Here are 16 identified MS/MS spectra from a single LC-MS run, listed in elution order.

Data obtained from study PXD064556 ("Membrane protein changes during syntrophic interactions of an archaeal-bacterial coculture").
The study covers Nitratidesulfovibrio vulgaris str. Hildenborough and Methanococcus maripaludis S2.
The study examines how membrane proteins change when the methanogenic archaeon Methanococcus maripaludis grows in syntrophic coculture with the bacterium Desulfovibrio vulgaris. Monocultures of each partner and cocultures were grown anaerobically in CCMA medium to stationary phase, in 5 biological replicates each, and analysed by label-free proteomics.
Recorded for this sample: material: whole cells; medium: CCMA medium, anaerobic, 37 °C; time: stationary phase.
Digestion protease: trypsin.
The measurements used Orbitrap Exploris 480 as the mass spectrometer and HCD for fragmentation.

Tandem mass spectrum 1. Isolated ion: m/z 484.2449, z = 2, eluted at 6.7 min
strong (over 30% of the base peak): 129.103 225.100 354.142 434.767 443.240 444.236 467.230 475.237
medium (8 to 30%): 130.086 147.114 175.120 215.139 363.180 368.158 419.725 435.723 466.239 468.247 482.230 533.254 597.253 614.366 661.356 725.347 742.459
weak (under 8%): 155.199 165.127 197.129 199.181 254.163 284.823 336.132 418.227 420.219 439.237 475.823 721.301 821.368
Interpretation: ELKDM(ox)TSK [99%]
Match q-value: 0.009
Ions assigned: 147.114 -> y1, 482.230 -> y4, 597.253 -> y5, 725.347 -> y6, 363.180 -> y6^2+, 419.725 -> y7^2+, 821.368 -> b7, 129.103 -> y1-H2O, 130.086 -> y1-NH3, 533.254 -> y5-CH4SO, 661.356 -> y6-CH4SO, 468.247 -> b4-H2O, 215.139 -> a2, 475.237 -> precursor-H2O^2+

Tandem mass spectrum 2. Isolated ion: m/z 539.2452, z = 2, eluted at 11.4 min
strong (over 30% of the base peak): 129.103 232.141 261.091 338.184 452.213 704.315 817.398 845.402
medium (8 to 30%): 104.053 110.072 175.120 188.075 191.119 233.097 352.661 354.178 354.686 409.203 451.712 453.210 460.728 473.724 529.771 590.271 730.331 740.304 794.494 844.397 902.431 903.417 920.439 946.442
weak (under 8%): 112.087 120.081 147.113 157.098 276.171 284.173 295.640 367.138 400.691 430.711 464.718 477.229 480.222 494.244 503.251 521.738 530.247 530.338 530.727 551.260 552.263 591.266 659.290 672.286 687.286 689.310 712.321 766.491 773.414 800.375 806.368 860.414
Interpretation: MEINHDYR [99%]
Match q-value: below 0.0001
Ions assigned: 175.120 -> y1, 338.184 -> y2, 453.210 -> y3, 590.271 -> y4, 295.640 -> y4^2+, 704.315 -> y5, 352.661 -> y5^2+, 817.398 -> y6, 409.203 -> y6^2+, 946.442 -> y7, 473.724 -> y7^2+, 261.091 -> b2, 740.304 -> b6, 687.286 -> y5-NH3, 800.375 -> y6-NH3, 400.691 -> y6-NH3^2+, 464.718 -> y7-H2O^2+, 233.097 -> a2, 530.727 -> precursor-NH3^2+, 367.138 -> internal-NHD, 480.222 -> internal-INHD, 104.053 -> imm(M), 110.072 -> imm(H), 112.087 -> imm(R-NH3)

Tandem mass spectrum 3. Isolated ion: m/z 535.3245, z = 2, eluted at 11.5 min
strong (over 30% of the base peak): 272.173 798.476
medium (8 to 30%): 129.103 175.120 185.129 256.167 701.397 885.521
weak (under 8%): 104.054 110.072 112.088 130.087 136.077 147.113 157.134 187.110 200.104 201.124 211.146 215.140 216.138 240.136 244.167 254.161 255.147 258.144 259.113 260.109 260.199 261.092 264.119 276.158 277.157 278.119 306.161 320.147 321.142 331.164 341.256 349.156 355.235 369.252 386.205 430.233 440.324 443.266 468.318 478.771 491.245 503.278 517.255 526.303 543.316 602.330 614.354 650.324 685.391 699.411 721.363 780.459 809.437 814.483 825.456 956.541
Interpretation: IAAIVSKDPR [99%]
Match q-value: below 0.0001
Ions assigned: 175.120 -> y1, 272.173 -> y2, 602.330 -> y5, 701.397 -> y6, 814.483 -> y7, 885.521 -> y8, 443.266 -> y8^2+, 185.129 -> b2, 256.167 -> b3, 369.252 -> b4, 468.318 -> b5, 798.476 -> b8, 254.161 -> y2-H2O, 255.147 -> y2-NH3, 780.459 -> b8-H2O, 157.134 -> a2, 341.256 -> a4, 440.324 -> a5, 187.110 -> internal-VS, 216.138 -> internal-SK, 331.164 -> internal-SKD, 355.235 -> internal-AAIV, 430.233 -> internal-VSKD, 112.088 -> imm(R-NH3)

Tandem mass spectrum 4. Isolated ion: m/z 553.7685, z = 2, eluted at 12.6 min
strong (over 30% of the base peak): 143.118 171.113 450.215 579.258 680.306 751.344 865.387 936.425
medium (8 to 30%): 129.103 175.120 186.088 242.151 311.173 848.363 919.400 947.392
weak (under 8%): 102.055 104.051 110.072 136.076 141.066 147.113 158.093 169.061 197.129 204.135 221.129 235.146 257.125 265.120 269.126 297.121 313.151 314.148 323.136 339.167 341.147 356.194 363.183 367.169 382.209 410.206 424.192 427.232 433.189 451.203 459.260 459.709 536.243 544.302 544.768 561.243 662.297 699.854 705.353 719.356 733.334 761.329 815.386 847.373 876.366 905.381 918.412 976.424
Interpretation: GIANATESGMR [99%]
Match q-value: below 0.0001
Ions assigned: 175.120 -> y1, 363.183 -> y3, 450.215 -> y4, 579.258 -> y5, 680.306 -> y6, 751.344 -> y7, 865.387 -> y8, 936.425 -> y9, 171.113 -> b2, 242.151 -> b3, 356.194 -> b4, 427.232 -> b5, 158.093 -> y1-NH3, 561.243 -> y5-H2O, 662.297 -> y6-H2O, 733.334 -> y7-H2O, 367.169 -> y7-H2O^2+, 847.373 -> y8-H2O, 848.363 -> y8-NH3, 424.192 -> y8-H2O^2+, 918.412 -> y9-H2O, 919.400 -> y9-NH3, 459.709 -> y9-H2O^2+, 339.167 -> b4-NH3, 410.206 -> b5-NH3, 143.118 -> a2, 544.768 -> precursor-H2O^2+, 186.088 -> internal-AN, 257.125 -> internal-ANA, 102.055 -> imm(E), 104.051 -> imm(M)

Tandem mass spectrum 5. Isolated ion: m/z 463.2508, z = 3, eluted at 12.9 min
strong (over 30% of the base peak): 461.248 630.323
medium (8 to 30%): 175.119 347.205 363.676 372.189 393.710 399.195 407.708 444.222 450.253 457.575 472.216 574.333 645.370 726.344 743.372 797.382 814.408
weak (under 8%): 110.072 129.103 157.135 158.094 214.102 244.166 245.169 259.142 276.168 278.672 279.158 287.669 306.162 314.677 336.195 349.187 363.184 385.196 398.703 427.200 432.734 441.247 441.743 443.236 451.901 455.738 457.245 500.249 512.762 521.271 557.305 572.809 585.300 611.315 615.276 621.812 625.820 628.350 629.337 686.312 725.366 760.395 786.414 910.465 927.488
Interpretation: KDRVEDALNATR [99%]
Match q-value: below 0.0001
Ions assigned: 175.119 -> y1, 276.168 -> y2, 347.205 -> y3, 461.248 -> y4, 574.333 -> y5, 287.669 -> y5^2+, 645.370 -> y6, 760.395 -> y7, 572.809 -> y10^2+, 630.323 -> y11^2+, 628.350 -> b5, 314.677 -> b5^2+, 743.372 -> b6, 372.189 -> b6^2+, 814.408 -> b7, 407.708 -> b7^2+, 927.488 -> b8, 521.271 -> b9^2+, 158.094 -> y1-NH3, 259.142 -> y2-NH3, 443.236 -> y4-H2O, 444.222 -> y4-NH3, 557.305 -> y5-NH3, 279.158 -> y5-NH3^2+, 621.812 -> y11-NH3^2+, 611.315 -> b5-NH3, 306.162 -> b5-NH3^2+, 725.366 -> b6-H2O, 726.344 -> b6-NH3, 363.184 -> b6-H2O^2+, 363.676 -> b6-NH3^2+, 797.382 -> b7-NH3, 398.703 -> b7-H2O^2+, 399.195 -> b7-NH3^2+, 910.465 -> b8-NH3, 455.738 -> b8-NH3^2+, 512.762 -> b9-NH3^2+, 786.414 -> a7, 457.245 -> precursor-H2O^3+, 457.575 -> precursor-NH3^3+, 500.249 -> internal-DRVE

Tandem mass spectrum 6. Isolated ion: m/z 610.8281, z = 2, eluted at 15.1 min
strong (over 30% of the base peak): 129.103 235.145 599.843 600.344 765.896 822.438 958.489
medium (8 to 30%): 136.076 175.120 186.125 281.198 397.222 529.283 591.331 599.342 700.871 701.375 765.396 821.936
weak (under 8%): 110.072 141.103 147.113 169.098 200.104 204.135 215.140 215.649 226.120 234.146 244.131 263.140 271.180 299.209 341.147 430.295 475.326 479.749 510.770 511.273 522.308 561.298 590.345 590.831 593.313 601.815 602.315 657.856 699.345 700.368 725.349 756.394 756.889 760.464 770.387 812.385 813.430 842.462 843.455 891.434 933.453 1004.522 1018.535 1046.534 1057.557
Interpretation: AQIDRDAYLR [90%]
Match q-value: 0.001
Ions assigned: 175.120 -> y1, 522.308 -> y4, 397.222 -> y6^2+, 511.273 -> y8^2+, 200.104 -> b2, 699.345 -> b6, 770.387 -> b7, 933.453 -> b8, 1046.534 -> b9, 271.180 -> y2-NH3, 891.434 -> y7-NH3, 1004.522 -> y8-NH3, 1018.535 -> a9, 601.815 -> precursor-H2O^2+, 602.315 -> precursor-NH3^2+, 136.076 -> imm(Y)

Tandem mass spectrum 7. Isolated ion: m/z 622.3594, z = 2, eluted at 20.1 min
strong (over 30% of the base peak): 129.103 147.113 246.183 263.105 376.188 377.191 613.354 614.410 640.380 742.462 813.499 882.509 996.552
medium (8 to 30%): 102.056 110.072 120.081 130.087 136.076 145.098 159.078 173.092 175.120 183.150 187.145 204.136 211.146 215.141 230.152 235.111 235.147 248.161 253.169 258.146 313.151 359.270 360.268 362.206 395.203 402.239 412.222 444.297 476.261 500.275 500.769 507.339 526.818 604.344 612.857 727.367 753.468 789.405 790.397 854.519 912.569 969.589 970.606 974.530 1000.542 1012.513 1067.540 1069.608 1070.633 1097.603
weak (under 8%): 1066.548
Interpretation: LRALADLENTK [99%]
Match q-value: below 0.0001
Ions assigned: 147.113 -> y1, 248.161 -> y2, 362.206 -> y3, 790.397 -> y7, 974.530 -> y9, 640.380 -> b6, 753.468 -> b7, 882.509 -> b8, 996.552 -> b9, 1097.603 -> b10, 129.103 -> y1-H2O, 130.087 -> y1-NH3, 230.152 -> y2-H2O, 253.169 -> b2-NH3, 507.339 -> b5-H2O, 854.519 -> a8, 1069.608 -> a10, 613.354 -> precursor-H2O^2+, 102.056 -> imm(E)

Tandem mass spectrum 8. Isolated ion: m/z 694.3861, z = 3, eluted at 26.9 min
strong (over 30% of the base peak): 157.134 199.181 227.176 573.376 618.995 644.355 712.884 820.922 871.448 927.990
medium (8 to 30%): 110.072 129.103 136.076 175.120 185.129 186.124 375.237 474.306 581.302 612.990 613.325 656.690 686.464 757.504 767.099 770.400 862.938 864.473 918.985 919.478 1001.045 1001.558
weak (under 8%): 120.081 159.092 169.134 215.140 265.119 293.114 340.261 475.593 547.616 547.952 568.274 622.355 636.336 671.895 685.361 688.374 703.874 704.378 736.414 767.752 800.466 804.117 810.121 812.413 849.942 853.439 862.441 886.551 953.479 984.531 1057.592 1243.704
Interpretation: LILTTDHPNAGPFIRYPR [90%]
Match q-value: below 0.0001
Ions assigned: 175.120 -> y1, 644.355 -> y11^2+, 712.884 -> y12^2+, 770.400 -> y13^2+, 820.922 -> y14^2+, 871.448 -> y15^2+, 581.302 -> y15^3+, 927.990 -> y16^2+, 618.995 -> y16^3+, 984.531 -> y17^2+, 656.690 -> y17^3+, 227.176 -> b2, 340.261 -> b3, 704.378 -> y12-NH3^2+, 812.413 -> y14-NH3^2+, 862.441 -> y15-H2O^2+, 862.938 -> y15-NH3^2+, 918.985 -> y16-H2O^2+, 919.478 -> y16-NH3^2+, 199.181 -> a2, 215.140 -> internal-LT, 110.072 -> imm(H), 120.081 -> imm(F), 136.076 -> imm(Y)
Likely co-fragmented peptide: AIYEGKITNWKEVGGKDEAIVVISR, 4+, precursor 694.64. Ions: 185.129 -> b2, 375.237 -> y3, 474.306 -> y4, 573.376 -> y5, 1243.704 -> y12

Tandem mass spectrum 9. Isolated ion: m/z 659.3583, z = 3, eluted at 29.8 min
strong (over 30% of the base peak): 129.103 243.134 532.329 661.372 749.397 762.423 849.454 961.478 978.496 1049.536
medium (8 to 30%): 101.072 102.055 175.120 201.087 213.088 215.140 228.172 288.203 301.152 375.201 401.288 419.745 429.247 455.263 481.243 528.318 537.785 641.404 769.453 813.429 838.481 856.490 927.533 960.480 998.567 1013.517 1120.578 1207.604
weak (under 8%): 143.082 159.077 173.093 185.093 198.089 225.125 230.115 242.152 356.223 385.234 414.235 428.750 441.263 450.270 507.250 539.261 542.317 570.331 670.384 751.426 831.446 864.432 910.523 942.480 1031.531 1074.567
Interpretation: VKTQAIQSAAESTEMLLR [99%]
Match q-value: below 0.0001
Ions assigned: 175.120 -> y1, 288.203 -> y2, 401.288 -> y3, 532.329 -> y4, 661.372 -> y5, 762.423 -> y6, 849.454 -> y7, 978.496 -> y8, 1049.536 -> y9, 1120.578 -> y10, 1207.604 -> y11, 228.172 -> b2, 528.318 -> b5, 641.404 -> b6, 769.453 -> b7, 385.234 -> b7^2+, 856.490 -> b8, 428.750 -> b8^2+, 927.533 -> b9, 998.567 -> b10, 831.446 -> y7-H2O, 960.480 -> y8-H2O, 961.478 -> y8-NH3, 481.243 -> y8-NH3^2+, 1031.531 -> y9-H2O, 838.481 -> b8-H2O, 419.745 -> b8-H2O^2+, 455.263 -> b9-H2O^2+, 143.082 -> internal-AA, 159.077 -> internal-SA, 173.093 -> internal-AE-CO, 201.087 -> internal-AE, 230.115 -> internal-TQ, 242.152 -> internal-IQ, 301.152 -> internal-TQA, 414.235 -> internal-TQAI, 429.247 -> internal-KTQA, 101.072 -> imm(Q), 102.055 -> imm(E)
Likely co-fragmented peptide: EILPDPLYNSR, 2+, precursor 658.85. Ions: 243.134 -> b2, 356.223 -> b3, 539.261 -> y4, 749.397 -> y6, 1074.567 -> y9

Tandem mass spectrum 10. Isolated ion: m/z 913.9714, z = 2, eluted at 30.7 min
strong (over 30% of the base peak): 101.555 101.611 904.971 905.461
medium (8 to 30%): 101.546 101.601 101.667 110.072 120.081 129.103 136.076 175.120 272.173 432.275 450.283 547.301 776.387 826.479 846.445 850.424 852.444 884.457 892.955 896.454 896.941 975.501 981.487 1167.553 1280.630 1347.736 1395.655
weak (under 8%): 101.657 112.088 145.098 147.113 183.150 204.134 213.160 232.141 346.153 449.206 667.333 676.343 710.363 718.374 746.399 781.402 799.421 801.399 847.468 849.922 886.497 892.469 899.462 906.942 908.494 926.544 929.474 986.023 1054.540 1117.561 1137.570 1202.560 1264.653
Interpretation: KFRDLGEEAAFSLMGR [99%]
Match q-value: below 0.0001
Ions assigned: 175.120 -> y1, 232.141 -> y2, 710.363 -> y6, 781.402 -> y7, 852.444 -> y8, 981.487 -> y9, 1167.553 -> y11, 1280.630 -> y12, 1395.655 -> y13, 776.387 -> y14^2+, 849.922 -> y15^2+, 432.275 -> b3, 547.301 -> b4, 846.445 -> b7, 975.501 -> b8, 1117.561 -> b10, 1264.653 -> b11, 676.343 -> b12^2+, 346.153 -> y3-NH3, 667.333 -> b12-H2O^2+, 904.971 -> precursor-H2O^2+, 905.461 -> precursor-NH3^2+, 112.088 -> imm(R-NH3), 120.081 -> imm(F), 850.424 -> y15^2+ iso1

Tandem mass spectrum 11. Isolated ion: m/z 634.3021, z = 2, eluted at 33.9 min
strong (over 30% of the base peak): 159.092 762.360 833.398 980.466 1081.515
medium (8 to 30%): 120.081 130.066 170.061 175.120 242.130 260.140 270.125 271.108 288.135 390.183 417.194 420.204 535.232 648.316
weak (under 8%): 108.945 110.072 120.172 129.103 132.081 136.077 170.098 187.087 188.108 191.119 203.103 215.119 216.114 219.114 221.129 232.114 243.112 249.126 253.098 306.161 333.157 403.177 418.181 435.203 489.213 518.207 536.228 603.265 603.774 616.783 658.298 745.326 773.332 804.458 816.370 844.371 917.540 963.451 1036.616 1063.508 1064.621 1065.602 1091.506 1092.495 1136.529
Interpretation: WTFANIDNMR [99%]
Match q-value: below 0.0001
Ions assigned: 175.120 -> y1, 306.161 -> y2, 420.204 -> y3, 535.232 -> y4, 648.316 -> y5, 762.360 -> y6, 833.398 -> y7, 980.466 -> y8, 1081.515 -> y9, 288.135 -> b2, 435.203 -> b3, 403.177 -> y3-NH3, 518.207 -> y4-NH3, 816.370 -> y7-NH3, 1063.508 -> y9-H2O, 270.125 -> b2-H2O, 603.265 -> b5-NH3, 260.140 -> a2, 191.119 -> internal-FA-CO, 219.114 -> internal-FA, 221.129 -> internal-TF-CO, 249.126 -> internal-TF, 333.157 -> internal-FAN, 120.081 -> imm(F), 159.092 -> imm(W)

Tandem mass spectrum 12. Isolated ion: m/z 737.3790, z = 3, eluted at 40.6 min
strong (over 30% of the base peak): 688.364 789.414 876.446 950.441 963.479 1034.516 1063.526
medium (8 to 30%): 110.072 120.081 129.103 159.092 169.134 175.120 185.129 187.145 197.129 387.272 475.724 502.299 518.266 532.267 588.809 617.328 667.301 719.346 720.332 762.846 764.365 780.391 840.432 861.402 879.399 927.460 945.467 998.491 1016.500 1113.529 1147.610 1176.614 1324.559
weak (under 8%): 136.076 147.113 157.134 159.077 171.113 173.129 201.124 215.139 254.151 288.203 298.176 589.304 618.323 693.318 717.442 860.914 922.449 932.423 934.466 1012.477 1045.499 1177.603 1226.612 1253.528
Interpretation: WPHETLDALIASSTADDVLR [99%]
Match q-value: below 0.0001
Ions assigned: 175.120 -> y1, 288.203 -> y2, 387.272 -> y3, 502.299 -> y4, 617.328 -> y5, 688.364 -> y6, 789.414 -> y7, 876.446 -> y8, 963.479 -> y9, 1034.516 -> y10, 1147.610 -> y11, 879.399 -> b7, 950.441 -> b8, 475.724 -> b8^2+, 1063.526 -> b9, 532.267 -> b9^2+, 1176.614 -> b10, 588.809 -> b10^2+, 945.467 -> y9-H2O, 1016.500 -> y10-H2O, 932.423 -> b8-H2O, 922.449 -> a8, 157.134 -> internal-AL-CO, 159.077 -> internal-AS, 185.129 -> internal-AL, 187.145 -> internal-TL-CO, 197.129 -> internal-TL-H2O, 215.139 -> internal-TL, 693.318 -> internal-PHETLD, 110.072 -> imm(H), 159.092 -> imm(W)

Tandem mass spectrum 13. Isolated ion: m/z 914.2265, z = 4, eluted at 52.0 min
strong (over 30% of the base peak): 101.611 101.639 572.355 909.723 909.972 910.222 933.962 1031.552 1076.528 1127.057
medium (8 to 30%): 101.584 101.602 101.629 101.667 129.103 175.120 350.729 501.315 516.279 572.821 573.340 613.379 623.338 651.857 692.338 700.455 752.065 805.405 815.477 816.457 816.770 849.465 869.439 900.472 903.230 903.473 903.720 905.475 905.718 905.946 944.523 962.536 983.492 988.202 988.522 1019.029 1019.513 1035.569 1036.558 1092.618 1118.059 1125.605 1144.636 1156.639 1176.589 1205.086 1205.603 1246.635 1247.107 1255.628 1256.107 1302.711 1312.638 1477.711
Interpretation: SLRGYDTAEVDRFVQEVADTVGTLSEDKAALAAR [99%]
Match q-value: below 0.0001
Ions assigned: 175.120 -> y1, 501.315 -> y5, 572.355 -> y6, 700.455 -> y7, 350.729 -> y7^2+, 815.477 -> y8, 944.523 -> y9, 1031.552 -> y10, 516.279 -> y10^2+, 1144.636 -> y11, 572.821 -> y11^2+, 1302.711 -> y13, 651.857 -> y13^2+, 692.338 -> b6, 805.405 -> b14^2+, 869.439 -> b15^2+, 933.962 -> b16^2+, 983.492 -> b17^2+, 1076.528 -> b19^2+, 1127.057 -> b20^2+, 1176.589 -> b21^2+, 1205.086 -> b22^2+, 1255.628 -> b23^2+, 1477.711 -> b27^2+, 1247.107 -> b23-NH3^2+, 909.723 -> precursor-H2O^4+, 909.972 -> precursor-NH3^4+, 910.222 -> precursor-NH3^4+ iso1

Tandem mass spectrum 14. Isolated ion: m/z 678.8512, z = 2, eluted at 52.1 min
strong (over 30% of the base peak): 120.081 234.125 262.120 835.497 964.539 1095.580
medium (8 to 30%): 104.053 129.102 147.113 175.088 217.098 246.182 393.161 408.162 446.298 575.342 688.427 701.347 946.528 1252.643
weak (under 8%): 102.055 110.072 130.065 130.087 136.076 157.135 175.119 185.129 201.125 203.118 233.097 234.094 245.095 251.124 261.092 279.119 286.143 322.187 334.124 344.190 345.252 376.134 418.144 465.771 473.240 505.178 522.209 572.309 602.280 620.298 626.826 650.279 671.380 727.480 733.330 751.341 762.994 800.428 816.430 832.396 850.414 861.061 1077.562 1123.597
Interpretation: NFMEFLETVVK [99%]
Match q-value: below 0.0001
Ions assigned: 147.113 -> y1, 246.182 -> y2, 345.252 -> y3, 446.298 -> y4, 575.342 -> y5, 688.427 -> y6, 835.497 -> y7, 964.539 -> y8, 1095.580 -> y9, 262.120 -> b2, 393.161 -> b3, 522.209 -> b4, 129.102 -> y1-H2O, 130.087 -> y1-NH3, 946.528 -> y8-H2O, 1077.562 -> y9-H2O, 245.095 -> b2-NH3, 376.134 -> b3-NH3, 505.178 -> b4-NH3, 234.125 -> a2, 201.125 -> internal-TV, 233.097 -> internal-ME-CO, 251.124 -> internal-FM-CO, 261.092 -> internal-ME, 279.119 -> internal-FM, 408.162 -> internal-FME, 102.055 -> imm(E), 104.053 -> imm(M), 120.081 -> imm(F)

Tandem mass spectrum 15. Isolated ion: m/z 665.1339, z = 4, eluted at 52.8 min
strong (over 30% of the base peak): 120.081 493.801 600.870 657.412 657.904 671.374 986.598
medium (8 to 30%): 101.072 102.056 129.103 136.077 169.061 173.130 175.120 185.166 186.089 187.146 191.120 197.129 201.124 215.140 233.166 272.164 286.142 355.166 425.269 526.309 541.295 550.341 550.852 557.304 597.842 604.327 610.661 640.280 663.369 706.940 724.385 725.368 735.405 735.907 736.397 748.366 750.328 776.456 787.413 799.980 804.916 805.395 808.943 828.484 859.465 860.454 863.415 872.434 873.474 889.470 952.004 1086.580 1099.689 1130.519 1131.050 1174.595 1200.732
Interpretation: IGVWNTAFLGDAVLTLPLLHTLHR [99%]
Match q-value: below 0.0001
Ions assigned: 175.120 -> y1, 425.269 -> y3, 526.309 -> y4, 663.369 -> y5, 776.456 -> y6, 986.598 -> y8, 493.801 -> y8^2+, 1099.689 -> y9, 550.341 -> y9^2+, 1200.732 -> y10, 600.870 -> y10^2+, 657.412 -> y11^2+, 706.940 -> y12^2+, 799.980 -> y14^2+, 828.484 -> y15^2+, 597.842 -> y21^4+, 889.470 -> b8, 1174.595 -> b11, 724.385 -> b7-H2O, 725.368 -> b7-NH3, 872.434 -> b8-NH3, 187.146 -> internal-LT-CO, 197.129 -> internal-LT-H2O, 215.140 -> internal-LT, 286.142 -> internal-LGD, 120.081 -> imm(F)

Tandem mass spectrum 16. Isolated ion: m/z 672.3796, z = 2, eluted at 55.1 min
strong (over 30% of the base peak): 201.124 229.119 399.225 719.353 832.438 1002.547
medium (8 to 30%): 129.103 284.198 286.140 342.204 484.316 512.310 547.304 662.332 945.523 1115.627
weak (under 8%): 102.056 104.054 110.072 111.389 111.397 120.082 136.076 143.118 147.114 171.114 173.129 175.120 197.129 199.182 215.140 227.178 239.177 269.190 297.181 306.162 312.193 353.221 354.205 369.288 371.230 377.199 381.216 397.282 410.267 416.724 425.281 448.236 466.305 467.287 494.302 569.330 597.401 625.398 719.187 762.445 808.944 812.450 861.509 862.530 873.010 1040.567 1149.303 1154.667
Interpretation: DLLGLLGDVAAMR [99%]
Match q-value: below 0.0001
Ions assigned: 175.120 -> y1, 306.162 -> y2, 377.199 -> y3, 448.236 -> y4, 547.304 -> y5, 662.332 -> y6, 719.353 -> y7, 832.438 -> y8, 416.724 -> y8^2+, 945.523 -> y9, 1002.547 -> y10, 1115.627 -> y11, 229.119 -> b2, 342.204 -> b3, 399.225 -> b4, 512.310 -> b5, 625.398 -> b6, 381.216 -> b4-H2O, 494.302 -> b5-H2O, 201.124 -> a2, 371.230 -> a4, 484.316 -> a5, 597.401 -> a6, 143.118 -> internal-LG-CO, 171.114 -> internal-LG, 199.182 -> internal-LL-CO, 227.178 -> internal-LL, 284.198 -> internal-LLG, 286.140 -> internal-LGD, 397.282 -> internal-LLGL, 104.054 -> imm(M)